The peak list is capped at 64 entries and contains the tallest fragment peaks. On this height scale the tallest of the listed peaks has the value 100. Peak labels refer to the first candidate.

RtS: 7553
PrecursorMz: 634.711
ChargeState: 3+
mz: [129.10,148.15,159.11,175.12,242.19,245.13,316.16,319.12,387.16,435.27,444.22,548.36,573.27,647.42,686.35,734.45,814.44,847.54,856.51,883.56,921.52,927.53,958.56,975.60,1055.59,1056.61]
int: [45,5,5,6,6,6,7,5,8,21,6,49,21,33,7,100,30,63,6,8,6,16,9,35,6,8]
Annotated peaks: {"175.12": "y1 +R", "435.27": "y3 +FL", "548.36": "y4 +L", "647.42": "y5 +V", "734.45": "y6 +S", "847.54": "y7 +L", "975.60": "y8 +Q", "242.19": "b2 +LK", "814.44": "b7", "927.53": "b8 +L", "1055.59": "b9 +Q", "958.56": "y8-NH3", "245.13": "internal-PF", "316.16": "internal-PFA", "444.22": "internal-PFAQ", "573.27": "internal-PFAQE", "686.35": "internal-PFAQEL"}
Putative IDs:
#1 LKPFAQELQLSVLFLR (confident)
Theoretical neutral mass: 1901.1139 Da
Matched intensity: 82%
Bonds covered: 9 of 15
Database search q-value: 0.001
From protein: Gem-associated protein 4 (GEMIN4, P57678)
Residues: 902-917
Organism: Homo sapiens

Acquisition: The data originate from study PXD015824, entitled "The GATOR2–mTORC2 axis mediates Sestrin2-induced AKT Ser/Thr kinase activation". The sample derives from Homo sapiens. Sample conditions: strain: HepG2; material: cell lysate; extract: anti-Flag pull-down; time: 24 h after adenovirus. The peptides result from digestion with trypsin. Precursors were fragmented using HCD; instrument: Orbitrap Fusion.